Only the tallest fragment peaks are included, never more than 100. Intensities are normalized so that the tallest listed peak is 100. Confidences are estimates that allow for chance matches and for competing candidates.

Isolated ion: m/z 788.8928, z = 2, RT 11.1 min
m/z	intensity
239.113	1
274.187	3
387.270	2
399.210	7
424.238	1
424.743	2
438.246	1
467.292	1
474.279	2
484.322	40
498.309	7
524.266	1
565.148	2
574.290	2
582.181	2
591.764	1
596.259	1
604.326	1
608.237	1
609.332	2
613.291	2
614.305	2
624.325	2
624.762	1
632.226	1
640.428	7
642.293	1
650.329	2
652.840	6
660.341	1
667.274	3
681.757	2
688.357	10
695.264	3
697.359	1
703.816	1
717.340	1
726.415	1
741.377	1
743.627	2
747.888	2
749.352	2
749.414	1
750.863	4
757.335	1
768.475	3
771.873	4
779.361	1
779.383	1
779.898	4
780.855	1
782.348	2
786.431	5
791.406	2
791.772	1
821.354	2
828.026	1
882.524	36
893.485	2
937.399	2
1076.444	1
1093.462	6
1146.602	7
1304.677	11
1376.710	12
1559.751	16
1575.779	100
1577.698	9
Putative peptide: SNAGTC(triox)INQRPIVR - 0.90
Elemental formula: C62H109N23O23S
Theoretical neutral mass: 1575.7787 Da
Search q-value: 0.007
Taxon: Akkermansia muciniphila
Measured neutral mass: 1575.771 Da
Labelled peaks: 274.187 [y2], 387.270 [y3], 484.322 [y4], 640.428 [y5], 768.475 [y6], 882.524 [y7], 498.309 [y8++], 1146.602 [y9], 624.325 [y10++], 1304.677 [y11], 652.840 [y11++], 688.357 [y12++], 582.181 [b6], 695.264 [b7], 1093.462 [b10], 467.292 [y4-NH3], 1076.444 [b10-NH3], 667.274 [a7], 399.210 [int NQR]

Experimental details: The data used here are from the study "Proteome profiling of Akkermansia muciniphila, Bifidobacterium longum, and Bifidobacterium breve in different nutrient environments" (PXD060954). Biological source: Akkermansia muciniphila ATCC BAA-835. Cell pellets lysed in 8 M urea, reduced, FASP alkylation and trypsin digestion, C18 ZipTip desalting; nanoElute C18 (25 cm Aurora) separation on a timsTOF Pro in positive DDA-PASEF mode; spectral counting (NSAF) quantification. Recorded for this sample: strain: ATCC BAA-835; treatment: monoculture; medium: BHI base medium; material: cell pellet; time: 24 h. Proteins were subjected to digestion with trypsin. Data were collected on timsTOF Pro.